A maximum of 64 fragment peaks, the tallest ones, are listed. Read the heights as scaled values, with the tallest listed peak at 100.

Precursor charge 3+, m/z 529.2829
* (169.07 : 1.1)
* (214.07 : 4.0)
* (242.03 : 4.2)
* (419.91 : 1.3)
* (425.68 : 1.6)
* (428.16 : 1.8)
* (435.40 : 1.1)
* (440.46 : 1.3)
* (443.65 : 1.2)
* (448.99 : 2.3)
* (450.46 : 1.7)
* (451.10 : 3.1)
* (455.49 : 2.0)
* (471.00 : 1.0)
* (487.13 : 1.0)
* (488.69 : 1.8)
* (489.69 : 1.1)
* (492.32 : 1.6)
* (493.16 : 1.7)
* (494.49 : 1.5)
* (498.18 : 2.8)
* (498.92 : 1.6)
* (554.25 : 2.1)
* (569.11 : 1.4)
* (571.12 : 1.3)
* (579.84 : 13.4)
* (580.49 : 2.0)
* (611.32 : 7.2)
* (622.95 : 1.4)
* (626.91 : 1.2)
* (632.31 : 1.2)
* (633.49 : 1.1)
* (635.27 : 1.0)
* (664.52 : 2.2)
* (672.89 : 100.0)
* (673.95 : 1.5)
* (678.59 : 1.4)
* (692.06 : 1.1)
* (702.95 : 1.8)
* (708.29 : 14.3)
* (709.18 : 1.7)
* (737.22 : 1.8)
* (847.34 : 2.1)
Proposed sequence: (cam)-LAWYQQKPGNAPR (0.65) or other (0.35)
Observed mass: 1584.827 Da
Matched peaks: 214.07 a2 | 242.03 b2 | 448.99 y11+++ | 498.18 y9++ | 579.84 y10++ | 611.32 y6 | 672.89 y11++ | 708.29 y12++ | 847.34 b6

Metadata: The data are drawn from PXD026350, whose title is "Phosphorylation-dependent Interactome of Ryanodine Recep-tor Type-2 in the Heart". Origin (species): Mus musculus. Sample conditions: material: heart ventricle lysate. Proteins were digested with trypsin. Spectra from LTQ Orbitrap Discovery, fragmentation method CID. Fragment m/z values are accurate only to about 0.5.